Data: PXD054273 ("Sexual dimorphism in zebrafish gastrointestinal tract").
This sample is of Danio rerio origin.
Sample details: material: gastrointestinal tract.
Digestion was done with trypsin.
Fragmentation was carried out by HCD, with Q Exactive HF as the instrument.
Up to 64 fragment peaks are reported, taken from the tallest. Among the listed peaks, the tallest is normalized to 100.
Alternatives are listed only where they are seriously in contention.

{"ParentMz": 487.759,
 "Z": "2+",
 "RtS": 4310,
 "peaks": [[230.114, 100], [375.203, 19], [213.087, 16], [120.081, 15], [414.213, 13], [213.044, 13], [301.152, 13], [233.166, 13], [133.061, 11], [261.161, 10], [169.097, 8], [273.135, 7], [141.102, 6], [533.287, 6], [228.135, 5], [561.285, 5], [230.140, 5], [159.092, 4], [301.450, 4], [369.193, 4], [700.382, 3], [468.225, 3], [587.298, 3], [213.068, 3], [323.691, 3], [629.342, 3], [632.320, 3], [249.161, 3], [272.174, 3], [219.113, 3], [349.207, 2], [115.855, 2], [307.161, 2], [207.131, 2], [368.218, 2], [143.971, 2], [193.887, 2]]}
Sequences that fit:
- FLNWIAPN - 99%
Formula: C48H67N11O11; Explained intensity: 76%; Bond coverage: 6 of 7; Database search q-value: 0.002; Protein: Mitochondrial carnitine/acylcarnitine carrier protein (slc25a20, Q6P5K6); Organism: Danio rerio; Order not shown by the fragments: F1-L2
What each peak is: 230.114 [y2], 375.203 [b3], 213.087 [y2-NH3], 120.081 [Imm-F], 414.213 [int LNW], 301.152 [y3], 233.166 [a2], 133.061 [y1], 261.161 [b2], 169.097 [int AP], 141.102 [int AP-CO], 533.287 [a4], 228.135 [int LN], 561.285 [b4], 159.092 [Imm-W]